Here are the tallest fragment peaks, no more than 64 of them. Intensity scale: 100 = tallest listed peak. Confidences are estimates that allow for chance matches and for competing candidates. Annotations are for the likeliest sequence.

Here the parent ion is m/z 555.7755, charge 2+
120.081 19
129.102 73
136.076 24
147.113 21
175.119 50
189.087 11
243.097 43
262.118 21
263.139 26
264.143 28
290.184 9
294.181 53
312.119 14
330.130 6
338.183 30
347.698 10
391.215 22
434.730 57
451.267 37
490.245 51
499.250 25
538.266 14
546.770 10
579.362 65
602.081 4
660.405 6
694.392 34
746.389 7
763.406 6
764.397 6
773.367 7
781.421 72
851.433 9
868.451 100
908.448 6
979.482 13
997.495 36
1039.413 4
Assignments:
  175.119 y1 +R
  338.183 y2 +Y
  451.267 y3 +L
  579.362 y4 +K
  290.184 y4^2
  694.392 y5 +D
  347.698 y5^2
  781.421 y6 +S
  391.215 y6^2
  868.451 y7 +S
  434.730 y7^2
  997.495 y8 +E
  499.250 y8^2
  243.097 b2 +(ac)-AE
  330.130 b3 +S
  773.367 b7
  763.406 y6-H2O
  764.397 y6-NH3
  851.433 y7-NH3
  979.482 y8-H2O
  490.245 y8-H2O^2
  312.119 b3-H2O
  546.770 p-H2O^2
  136.076 imm Y
Rank 1: (ac)-AESSDKLYR
Assignment confidence: firm, 99%
Alternatives: -
Molecular formula: C47H75N13O18 | Precursor error: +1.0 ppm | Matched intensity: 72% | Bonds covered: 8 of 8 | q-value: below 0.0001 | Protein match: Poly [ADP-ribose] polymerase 1 (PARP1, P09874) | Residues: 2-10

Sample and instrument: The biological material was derived from Homo sapiens. The protease used was trypsin. Tandem mass spectra were obtained on Orbitrap Exploris 480 by means of HCD fragmentation.